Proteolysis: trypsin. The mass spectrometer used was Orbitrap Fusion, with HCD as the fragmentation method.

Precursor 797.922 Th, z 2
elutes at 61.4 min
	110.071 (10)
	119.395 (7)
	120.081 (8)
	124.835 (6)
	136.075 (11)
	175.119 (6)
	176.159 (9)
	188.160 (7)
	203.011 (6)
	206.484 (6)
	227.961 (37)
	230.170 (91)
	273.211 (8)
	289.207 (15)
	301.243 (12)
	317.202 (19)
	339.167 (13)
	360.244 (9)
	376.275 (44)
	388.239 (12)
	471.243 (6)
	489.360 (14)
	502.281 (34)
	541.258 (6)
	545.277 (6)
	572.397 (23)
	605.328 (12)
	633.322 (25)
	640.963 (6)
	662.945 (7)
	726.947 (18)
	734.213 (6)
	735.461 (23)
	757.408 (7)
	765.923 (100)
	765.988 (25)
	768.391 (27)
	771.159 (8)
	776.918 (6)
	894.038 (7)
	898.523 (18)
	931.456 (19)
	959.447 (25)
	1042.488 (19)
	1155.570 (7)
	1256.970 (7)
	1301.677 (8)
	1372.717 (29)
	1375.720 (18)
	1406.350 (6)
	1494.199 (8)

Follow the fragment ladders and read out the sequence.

Given a precursor m/z of 797.922 and a charge of 2+, the neutral mass equals 1593.829 Da.

b series read N-terminus first; origin at a proton (1.007):
b1 317.202: +316.195 = S with the terminal +229.16
b2 388.239: +71.037 = A
b3 502.281: +114.042 = N
b4 633.322: +131.041 = M
b6 959.447: +326.125 = perhaps Y + Y
Mass difference, last b ion to MH+ minus H2O: 617.38 = residues left unassigned

What the steps support is [TMT6plex]-SANM[gap 326.125][gap 617.38]; they leave the rest open.

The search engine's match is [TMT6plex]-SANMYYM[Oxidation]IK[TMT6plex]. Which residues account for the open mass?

YY accounts for the 326.125 gap (calc. 326.127).
M[Oxidation]IK[TMT6plex] accounts for the 617.38 gap (calc. 617.377).
The whole peptide comes to 1593.830 Da, against 1593.829 measured.

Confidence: very high
Fragment ions: y1 = 376.275; y2 = 489.360; b1 = 317.202; b2 = 388.239; b3 = 502.281; b4 = 633.322; b6 = 959.447; y3-CH4SO = 572.397; y4-CH4SO = 735.461; y5-CH4SO = 898.523; b7-CH4SO = 1042.488; b8-CH4SO = 1155.570; a1 = 289.207; a2 = 360.244; a4 = 605.328; a6 = 931.456; p-CH4SO 2+ = 765.923; imm Y = 136.075; intact tag = 230.170